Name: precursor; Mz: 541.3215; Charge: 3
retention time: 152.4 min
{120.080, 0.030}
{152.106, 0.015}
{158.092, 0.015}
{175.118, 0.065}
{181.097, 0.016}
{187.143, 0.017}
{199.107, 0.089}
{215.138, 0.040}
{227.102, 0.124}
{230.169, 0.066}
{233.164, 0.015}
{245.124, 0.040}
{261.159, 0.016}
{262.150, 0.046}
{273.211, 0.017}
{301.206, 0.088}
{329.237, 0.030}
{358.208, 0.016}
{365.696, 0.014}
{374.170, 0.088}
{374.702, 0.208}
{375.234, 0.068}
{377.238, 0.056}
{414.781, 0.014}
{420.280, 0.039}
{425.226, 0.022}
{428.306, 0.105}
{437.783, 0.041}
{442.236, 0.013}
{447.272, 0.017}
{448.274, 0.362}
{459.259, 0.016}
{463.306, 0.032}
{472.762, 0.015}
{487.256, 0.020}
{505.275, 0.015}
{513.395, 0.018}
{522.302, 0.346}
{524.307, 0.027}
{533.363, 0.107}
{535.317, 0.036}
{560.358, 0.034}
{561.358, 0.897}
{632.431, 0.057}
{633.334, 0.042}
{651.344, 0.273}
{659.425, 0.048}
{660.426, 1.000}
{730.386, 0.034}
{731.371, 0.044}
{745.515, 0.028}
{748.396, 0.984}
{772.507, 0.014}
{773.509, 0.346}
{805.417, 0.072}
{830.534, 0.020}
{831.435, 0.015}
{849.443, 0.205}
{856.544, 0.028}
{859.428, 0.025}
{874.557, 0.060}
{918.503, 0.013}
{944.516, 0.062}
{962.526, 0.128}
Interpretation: [TMT6plex]-AFIVLTPEFLSR [99%]
Modified residues: a TMT 6/10/11-plex tag on the N-terminus
Calculated monoisotopic mass: 1620.9442 Da
Mass error: -1.0 ppm
Explained intensity: 91%
Source protein: medium-chain acyl-CoA ligase (ACSM1, A0ABI7Z394)
Position in protein: 513-524
Stretches of unproven order: none
Peak identities: 175.118: y1 +R, 262.150: y2 +S, 375.234: y3 +L, 522.302: y4 +F, 651.344: y5 +E, 748.396: y6 +P, 374.702: y6^2, 849.443: y7 +T, 425.226: y7^2, 962.526: y8 +L, 301.206: b1 +[TMT6plex]-A, 448.274: b2 +F, 561.358: b3 +I, 660.426: b4 +V, 773.509: b5 +L, 874.557: b6 +T, 158.092: y1-NH3, 245.124: y2-NH3, 358.208: y3-NH3, 505.275: y4-NH3, 633.334: y5-H2O, 730.386: y6-H2O, 731.371: y6-NH3, 365.696: y6-H2O^2, 831.435: y7-H2O, 944.516: y8-H2O, 472.762: y8-H2O^2, 856.544: b6-H2O, 273.211: a1, 420.280: a2, 533.363: a3, 632.431: a4, 745.515: a5, 535.317: parent-H2O^3, 181.097: internal TP-H2O, 187.143: internal LT-CO, 199.107: internal TP, 215.138: internal LT, 227.102: internal PE, 233.164: internal FI-CO, 261.159: internal FI, 374.170: internal PEF, 487.256: internal PEFL, 120.080: imm(F), 230.169: tag ion

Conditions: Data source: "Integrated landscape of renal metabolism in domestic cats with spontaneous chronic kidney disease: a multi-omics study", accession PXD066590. Species of origin: Felis catus. Conditions of this sample: material: kidney cortex. Digested with trypsin. What were the spectra measured on? Orbitrap Fusion Lumos.